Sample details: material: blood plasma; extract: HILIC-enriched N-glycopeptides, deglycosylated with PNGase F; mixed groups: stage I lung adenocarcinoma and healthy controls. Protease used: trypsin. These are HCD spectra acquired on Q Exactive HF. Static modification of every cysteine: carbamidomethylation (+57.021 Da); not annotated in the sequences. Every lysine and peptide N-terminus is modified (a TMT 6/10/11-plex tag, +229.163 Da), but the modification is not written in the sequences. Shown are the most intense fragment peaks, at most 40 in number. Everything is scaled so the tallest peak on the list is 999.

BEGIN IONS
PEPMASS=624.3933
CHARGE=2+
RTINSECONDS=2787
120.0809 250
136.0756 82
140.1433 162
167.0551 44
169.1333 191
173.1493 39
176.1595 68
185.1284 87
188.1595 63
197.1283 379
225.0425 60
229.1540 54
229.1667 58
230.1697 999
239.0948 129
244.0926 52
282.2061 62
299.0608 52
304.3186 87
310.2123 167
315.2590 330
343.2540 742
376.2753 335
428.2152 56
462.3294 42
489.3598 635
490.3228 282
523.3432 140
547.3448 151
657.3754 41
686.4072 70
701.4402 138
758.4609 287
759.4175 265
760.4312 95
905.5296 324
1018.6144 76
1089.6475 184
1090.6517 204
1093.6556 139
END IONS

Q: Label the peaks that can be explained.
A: 230.1697 whole tag, 343.2540 b1, 489.3598 y2, 376.2753 y1, 315.2590 a1, 905.5296 y6, 758.4609 y5, 490.3228 b2, 759.4175 b5, 120.0809 F immonium, 547.3448 b3, 701.4402 y4, 462.3294 a2

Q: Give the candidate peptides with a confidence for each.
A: LFGPDLK
Estimated probability: 0.98

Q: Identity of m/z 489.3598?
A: The identity of the m/z 489.3598 peak is y2: the last 2 residues (LK), charge 1+.

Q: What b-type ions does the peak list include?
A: b1, b2, b3 and b5.

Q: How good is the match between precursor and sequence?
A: A theoretical m/z of 624.3918 puts the error at +2.4 ppm.